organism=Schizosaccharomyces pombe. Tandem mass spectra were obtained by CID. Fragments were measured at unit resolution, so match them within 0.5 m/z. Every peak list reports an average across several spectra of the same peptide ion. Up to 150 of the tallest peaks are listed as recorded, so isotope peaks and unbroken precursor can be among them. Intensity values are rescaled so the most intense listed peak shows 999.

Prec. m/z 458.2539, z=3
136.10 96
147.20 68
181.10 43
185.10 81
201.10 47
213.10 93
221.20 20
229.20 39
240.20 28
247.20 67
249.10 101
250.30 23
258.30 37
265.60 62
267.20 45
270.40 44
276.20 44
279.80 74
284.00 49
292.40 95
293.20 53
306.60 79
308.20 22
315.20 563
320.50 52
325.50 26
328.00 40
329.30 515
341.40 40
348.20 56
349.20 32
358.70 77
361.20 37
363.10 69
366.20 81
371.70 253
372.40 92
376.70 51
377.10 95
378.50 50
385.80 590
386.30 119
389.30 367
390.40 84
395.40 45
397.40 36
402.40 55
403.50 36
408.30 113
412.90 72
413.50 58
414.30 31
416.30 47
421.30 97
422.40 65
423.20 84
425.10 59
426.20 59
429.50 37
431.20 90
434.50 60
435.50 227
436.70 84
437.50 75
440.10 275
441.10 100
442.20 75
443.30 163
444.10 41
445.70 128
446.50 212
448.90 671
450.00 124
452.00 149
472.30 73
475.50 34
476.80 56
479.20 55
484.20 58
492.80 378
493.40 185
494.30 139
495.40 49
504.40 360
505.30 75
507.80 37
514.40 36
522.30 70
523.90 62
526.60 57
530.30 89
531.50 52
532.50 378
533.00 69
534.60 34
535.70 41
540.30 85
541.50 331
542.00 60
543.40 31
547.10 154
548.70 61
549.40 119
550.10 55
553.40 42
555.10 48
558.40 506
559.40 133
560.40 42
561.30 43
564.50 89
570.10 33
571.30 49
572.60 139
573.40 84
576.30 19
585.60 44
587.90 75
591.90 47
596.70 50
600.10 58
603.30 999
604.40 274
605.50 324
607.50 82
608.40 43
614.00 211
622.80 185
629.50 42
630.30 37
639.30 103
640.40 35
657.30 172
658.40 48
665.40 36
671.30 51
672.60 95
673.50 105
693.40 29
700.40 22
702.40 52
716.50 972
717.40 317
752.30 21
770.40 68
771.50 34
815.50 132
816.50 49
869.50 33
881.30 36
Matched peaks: y5 603.30; y6 716.50; b6^2 385.80; b5^2 329.30; b4 558.40; b8^2 492.80; y3 389.30; y4 504.40; y9^2 541.50; y10^2 605.50; y6+i 717.40; y5+i 604.40; b7^2 435.50; b10^2 614.00; b5 657.30; b4+i 559.40; y7 815.50; b9^2 549.40; y7^2 408.30; b3 421.30; immonium Y 136.10; b2 292.40; b4-H2O or b9-H2O^2 540.30; y3+i 390.40; y4+i 505.30; y1 147.20; b6 770.40; y7+i 816.50; b5+i 658.40; y2 276.20; b6+i 771.50; b7 869.50
Candidate: YKEHVLVDLEK
Assignment confidence: confident, 99%
Modified residues: none
Molecular formula: C63H101N15O19
Theoretical neutral mass: 1371.7398 Da
Bonds covered: 10 of 10
Order not shown by the fragments: none